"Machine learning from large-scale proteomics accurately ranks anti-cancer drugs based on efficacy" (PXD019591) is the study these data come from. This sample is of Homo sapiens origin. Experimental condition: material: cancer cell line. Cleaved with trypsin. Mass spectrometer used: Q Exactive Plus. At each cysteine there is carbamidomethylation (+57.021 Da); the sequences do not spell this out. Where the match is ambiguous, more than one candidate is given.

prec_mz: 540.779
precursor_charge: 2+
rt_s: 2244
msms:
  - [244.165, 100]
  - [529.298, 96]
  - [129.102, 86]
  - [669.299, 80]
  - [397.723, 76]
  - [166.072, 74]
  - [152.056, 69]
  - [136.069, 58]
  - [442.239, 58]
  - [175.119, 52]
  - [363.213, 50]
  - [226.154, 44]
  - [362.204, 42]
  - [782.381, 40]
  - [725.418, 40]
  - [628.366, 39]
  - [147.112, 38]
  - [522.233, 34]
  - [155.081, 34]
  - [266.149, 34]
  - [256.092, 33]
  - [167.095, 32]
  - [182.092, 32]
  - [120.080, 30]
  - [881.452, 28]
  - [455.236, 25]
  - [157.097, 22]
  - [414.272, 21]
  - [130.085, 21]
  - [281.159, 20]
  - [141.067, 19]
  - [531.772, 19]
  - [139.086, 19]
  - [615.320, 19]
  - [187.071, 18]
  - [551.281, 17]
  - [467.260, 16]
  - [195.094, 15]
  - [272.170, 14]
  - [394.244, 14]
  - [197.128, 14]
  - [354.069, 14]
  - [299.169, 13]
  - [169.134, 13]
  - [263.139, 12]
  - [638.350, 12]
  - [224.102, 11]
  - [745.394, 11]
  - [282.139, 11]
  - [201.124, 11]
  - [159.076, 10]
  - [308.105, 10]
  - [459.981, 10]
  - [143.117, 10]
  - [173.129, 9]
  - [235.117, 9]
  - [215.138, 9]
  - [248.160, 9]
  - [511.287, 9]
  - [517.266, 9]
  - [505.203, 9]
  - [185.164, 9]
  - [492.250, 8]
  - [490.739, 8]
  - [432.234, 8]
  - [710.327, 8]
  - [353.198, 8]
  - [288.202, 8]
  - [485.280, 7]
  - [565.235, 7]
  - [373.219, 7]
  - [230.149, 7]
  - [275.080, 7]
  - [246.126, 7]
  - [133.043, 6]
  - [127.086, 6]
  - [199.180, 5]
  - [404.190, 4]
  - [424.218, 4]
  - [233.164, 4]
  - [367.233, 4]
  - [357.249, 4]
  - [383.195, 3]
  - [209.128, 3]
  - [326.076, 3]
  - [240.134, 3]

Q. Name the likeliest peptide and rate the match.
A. QAVIFCNTK [0.99]

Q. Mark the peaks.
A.
147.11,y1
248.16,y2
362.20,y3
522.23,y4
669.30,y5
782.38,y6
881.45,y7
299.17,b3
129.10,y1-H2O
130.09,y1-NH3
230.15,y2-H2O
505.20,y4-NH3
182.09,b2-H2O
281.16,b3-H2O
394.24,b4-H2O
531.77,parent-H2O^2
120.08,immonium F
133.04,immonium C(cam)

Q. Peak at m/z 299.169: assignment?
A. At m/z 299.169: b3, corresponding to the first 3 residues (QAV), charge 1+.

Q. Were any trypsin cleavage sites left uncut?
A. No missed sites.

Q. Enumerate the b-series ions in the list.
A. b3.